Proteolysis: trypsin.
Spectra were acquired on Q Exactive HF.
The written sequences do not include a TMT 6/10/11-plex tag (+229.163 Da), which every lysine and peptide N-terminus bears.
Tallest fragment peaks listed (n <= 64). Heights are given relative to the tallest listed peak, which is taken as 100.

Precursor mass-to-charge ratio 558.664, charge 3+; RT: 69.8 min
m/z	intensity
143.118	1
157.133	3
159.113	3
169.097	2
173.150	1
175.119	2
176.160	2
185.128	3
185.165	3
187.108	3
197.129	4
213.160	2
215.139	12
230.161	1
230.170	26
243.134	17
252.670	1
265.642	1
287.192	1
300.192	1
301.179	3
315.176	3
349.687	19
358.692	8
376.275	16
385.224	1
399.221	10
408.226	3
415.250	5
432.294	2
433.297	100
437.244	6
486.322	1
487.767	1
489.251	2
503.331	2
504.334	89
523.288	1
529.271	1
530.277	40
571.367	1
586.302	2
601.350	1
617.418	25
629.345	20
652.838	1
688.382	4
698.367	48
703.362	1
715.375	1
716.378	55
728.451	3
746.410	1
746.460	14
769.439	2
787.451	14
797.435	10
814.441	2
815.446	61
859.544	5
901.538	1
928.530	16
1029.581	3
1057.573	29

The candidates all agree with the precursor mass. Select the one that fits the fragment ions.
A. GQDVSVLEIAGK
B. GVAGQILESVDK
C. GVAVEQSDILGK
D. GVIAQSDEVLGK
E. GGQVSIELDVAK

A - GQDVSVLEIAGK. Match counts for b and y ions: 15 for A, 2 for B, 3 for C, 4 for D and 2 for E.

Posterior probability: 99%
What each peak is: 157.133 = internal IA-CO, 159.113 = internal VS-CO, 169.097 = internal VS-H2O, 185.128 = internal IA, 185.165 = internal VL-CO, 187.108 = internal VS, 213.160 = internal VL, 215.139 = internal LE-CO, 230.170 = tag ion, 243.134 = internal LE, 252.670 = y3++, 287.192 = b1, 300.192 = internal SVL, 376.275 = y1, 415.250 = b2, 433.297 = y2, 486.322 = y3-H2O, 504.334 = y3, 530.277 = b3, 601.350 = a4, 617.418 = y4, 629.345 = b4, 688.382 = a5, 698.367 = b5-H2O, 716.378 = b5, 728.451 = y5-H2O, 746.460 = y5, 787.451 = a6, 797.435 = b6-H2O, 815.446 = b6, 859.544 = y6, 928.530 = b7, 1029.581 = a8, 1057.573 = b8